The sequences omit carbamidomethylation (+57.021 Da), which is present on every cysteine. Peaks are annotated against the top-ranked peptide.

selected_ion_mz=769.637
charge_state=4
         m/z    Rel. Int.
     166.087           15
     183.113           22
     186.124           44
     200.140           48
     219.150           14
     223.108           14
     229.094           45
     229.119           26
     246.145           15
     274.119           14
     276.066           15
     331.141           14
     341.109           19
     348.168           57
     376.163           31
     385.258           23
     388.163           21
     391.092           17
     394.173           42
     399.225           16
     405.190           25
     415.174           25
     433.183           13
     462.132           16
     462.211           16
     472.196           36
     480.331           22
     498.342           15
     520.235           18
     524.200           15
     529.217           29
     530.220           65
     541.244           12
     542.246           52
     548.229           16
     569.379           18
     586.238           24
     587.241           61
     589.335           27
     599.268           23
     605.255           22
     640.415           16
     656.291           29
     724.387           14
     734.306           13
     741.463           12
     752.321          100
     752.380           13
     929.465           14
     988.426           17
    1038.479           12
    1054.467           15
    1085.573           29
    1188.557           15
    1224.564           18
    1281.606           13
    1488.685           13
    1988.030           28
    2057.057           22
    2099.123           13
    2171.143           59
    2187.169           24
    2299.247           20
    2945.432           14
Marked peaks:
246.145 y2 +NI
200.140 b2 +AK
385.258 b4 +GK
498.342 b5 +I
569.379 b6 +A
640.415 b7 +A
741.463 b8 +T
2057.057 b19
1085.573 b20^2 +L
229.119 y2-17
183.113 b2-17
480.331 b5-18
391.092 int. CDD
462.132 int. ACDD
530.220 int. EERD
Sequences that fit:
1. AKGKIAATTKELEEERDDALKACDDANI (90%)
PTMs: only the fixed ones
Theoretical neutral mass: 3074.5190 Da
Bond coverage: 9 of 27
Protein match: Malate dehydrogenase, cytoplasmic (mdh-1, Q9UAV5)
Position in protein: 309-336
Species: Caenorhabditis elegans
Neutral mass: 3074.519 Da
Order not shown by the fragments: A1-K2, G3-K4, T9-A19, K21-A26, N27-I28

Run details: This sample is of Caenorhabditis elegans origin. Proteins were digested with chymotrypsin.